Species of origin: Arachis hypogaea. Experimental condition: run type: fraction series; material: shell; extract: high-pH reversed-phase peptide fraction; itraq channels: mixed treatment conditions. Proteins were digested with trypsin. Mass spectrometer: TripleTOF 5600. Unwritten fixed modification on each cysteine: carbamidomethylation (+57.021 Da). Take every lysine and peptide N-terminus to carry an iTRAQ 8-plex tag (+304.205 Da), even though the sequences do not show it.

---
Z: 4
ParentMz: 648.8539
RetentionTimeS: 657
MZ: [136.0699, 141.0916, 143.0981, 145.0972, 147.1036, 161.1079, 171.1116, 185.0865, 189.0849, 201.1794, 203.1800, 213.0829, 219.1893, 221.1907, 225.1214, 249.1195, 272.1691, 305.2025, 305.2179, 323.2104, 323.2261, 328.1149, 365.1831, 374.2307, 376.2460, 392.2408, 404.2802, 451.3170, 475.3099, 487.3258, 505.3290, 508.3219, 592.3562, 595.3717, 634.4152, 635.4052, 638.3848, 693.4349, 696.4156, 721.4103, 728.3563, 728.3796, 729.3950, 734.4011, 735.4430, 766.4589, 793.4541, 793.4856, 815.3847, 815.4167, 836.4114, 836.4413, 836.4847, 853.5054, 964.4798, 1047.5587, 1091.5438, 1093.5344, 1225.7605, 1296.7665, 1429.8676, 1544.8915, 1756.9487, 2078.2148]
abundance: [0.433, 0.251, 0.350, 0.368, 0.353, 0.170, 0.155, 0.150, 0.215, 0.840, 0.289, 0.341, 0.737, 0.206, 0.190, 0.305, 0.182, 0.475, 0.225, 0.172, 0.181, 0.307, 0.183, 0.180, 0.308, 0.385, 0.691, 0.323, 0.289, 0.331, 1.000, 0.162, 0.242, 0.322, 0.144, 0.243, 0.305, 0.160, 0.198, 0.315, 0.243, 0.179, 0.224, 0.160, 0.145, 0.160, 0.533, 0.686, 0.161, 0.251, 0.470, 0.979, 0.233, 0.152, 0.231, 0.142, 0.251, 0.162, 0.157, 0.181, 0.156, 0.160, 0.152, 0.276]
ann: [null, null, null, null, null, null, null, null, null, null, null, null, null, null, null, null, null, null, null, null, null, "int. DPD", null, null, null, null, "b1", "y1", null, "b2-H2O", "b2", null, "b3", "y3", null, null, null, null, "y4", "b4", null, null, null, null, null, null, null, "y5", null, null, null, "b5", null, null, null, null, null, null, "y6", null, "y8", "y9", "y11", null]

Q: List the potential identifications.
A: VTSEDPDDGFKPTSGK
Estimated probability: 0.99
Close rivals: -

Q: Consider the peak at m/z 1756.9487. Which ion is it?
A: The peak at m/z 1756.9487 is assigned to y11, which represents the last 11 residues (PDDGFKPTSGK), charge 1+.

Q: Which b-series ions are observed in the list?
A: b1, b2, b3, b4 and b5.